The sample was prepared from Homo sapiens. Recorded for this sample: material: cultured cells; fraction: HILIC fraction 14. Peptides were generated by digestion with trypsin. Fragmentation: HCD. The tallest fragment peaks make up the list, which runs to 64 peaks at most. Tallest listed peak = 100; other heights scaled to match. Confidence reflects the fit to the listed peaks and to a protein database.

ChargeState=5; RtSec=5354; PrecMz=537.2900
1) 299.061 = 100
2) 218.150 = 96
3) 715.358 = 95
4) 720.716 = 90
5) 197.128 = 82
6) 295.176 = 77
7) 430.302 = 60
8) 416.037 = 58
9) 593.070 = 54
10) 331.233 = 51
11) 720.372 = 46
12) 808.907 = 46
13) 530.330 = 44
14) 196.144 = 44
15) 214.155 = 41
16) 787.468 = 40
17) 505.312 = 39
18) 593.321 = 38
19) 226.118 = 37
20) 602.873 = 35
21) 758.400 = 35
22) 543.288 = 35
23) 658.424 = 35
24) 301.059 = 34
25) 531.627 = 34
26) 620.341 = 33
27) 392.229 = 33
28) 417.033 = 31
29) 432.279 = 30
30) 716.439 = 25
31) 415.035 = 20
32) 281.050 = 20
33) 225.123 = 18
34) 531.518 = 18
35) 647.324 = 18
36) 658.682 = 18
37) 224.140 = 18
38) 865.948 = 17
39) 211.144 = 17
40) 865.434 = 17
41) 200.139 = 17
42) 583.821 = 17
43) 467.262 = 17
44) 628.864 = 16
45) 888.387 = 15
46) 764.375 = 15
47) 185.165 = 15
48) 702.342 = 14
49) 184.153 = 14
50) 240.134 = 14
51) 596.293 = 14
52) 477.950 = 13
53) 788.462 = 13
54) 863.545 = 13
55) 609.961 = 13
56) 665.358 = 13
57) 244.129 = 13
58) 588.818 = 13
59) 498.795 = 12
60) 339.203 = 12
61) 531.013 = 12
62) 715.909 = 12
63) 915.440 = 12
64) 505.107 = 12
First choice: QLAPIWDKLGETYKDHEN(deam)IVIAK, 90%
Chemical formula: C123H192N30O37; Theoretical neutral mass: 2681.4065 Da; Bond coverage: 10 of 22; Protein match: Protein disulfide-isomerase (P4HB, P07237); Protein positions: 402-424; Species: Homo sapiens; Neutral mass: 2681.414 Da
Ions assigned: y_2-H2O = 200.139 | a_2 = 214.155 | y_2 = 218.150 | b_2-H2O = 224.140 | b_2-NH3 = 225.123 | b_3-H2O = 295.176 | y_3 = 331.233 | b_4-H2O = 392.229 | y_4 = 430.302 | b_5-H2O = 505.312 | y_16 3+ = 620.341 | y_6 = 658.424 | y_17 3+ = 658.682 | y_18 3+ = 720.716 | b_13 2+ = 758.400 | y_7 = 787.468 | y_15 2+ = 865.948